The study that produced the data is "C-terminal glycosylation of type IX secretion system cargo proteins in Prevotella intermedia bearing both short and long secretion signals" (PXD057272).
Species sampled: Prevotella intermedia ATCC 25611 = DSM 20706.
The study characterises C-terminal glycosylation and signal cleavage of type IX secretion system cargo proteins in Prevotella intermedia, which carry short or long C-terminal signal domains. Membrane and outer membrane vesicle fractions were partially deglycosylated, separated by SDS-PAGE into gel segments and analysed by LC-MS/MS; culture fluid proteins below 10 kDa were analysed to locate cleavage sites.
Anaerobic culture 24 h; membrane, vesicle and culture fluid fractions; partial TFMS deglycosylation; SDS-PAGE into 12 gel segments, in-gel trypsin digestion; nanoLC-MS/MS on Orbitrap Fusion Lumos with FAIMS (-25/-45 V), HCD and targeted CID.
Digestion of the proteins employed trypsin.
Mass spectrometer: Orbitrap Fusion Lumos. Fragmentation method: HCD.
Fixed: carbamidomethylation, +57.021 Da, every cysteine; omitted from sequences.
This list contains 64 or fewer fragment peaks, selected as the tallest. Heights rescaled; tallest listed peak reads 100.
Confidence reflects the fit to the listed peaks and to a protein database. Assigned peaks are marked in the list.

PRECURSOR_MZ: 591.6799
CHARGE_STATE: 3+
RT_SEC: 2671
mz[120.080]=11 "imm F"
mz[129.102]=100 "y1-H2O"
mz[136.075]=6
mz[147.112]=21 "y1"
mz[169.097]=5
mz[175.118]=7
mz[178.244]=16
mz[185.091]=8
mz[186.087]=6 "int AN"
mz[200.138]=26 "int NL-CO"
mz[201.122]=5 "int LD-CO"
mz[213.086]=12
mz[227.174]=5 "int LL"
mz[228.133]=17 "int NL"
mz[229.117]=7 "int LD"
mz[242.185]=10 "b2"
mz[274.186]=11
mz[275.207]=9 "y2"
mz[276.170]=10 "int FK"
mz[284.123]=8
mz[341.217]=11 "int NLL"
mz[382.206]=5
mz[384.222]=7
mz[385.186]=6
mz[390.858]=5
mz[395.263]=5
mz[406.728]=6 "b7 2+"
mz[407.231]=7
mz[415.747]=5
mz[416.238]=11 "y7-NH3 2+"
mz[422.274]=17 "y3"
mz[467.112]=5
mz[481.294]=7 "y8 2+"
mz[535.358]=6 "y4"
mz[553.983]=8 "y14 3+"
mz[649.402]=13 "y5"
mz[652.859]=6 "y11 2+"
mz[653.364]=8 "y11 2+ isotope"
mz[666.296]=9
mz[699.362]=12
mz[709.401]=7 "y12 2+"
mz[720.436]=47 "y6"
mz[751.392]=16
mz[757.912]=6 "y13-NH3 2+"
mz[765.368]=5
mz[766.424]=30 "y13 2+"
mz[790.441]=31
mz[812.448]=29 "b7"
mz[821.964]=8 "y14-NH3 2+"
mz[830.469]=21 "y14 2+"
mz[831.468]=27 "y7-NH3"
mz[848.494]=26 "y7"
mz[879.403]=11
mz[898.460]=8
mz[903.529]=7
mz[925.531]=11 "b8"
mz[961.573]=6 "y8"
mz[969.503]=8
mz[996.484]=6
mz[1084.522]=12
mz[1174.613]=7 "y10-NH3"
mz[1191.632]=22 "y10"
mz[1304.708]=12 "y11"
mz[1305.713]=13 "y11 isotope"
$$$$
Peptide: IKNLLDDIQANIFKK
Probability correct: 99%
Other contenders: nothing close
PTMs: none
Calculated mass: 1772.0196 Da
Precursor error: -1.0 ppm
Explained intensity: 71%
Bonds covered: 13 of 14
Protein's organism: Prevotella intermedia
Observed mass: 1772.018 Da
Order not shown by the fragments: none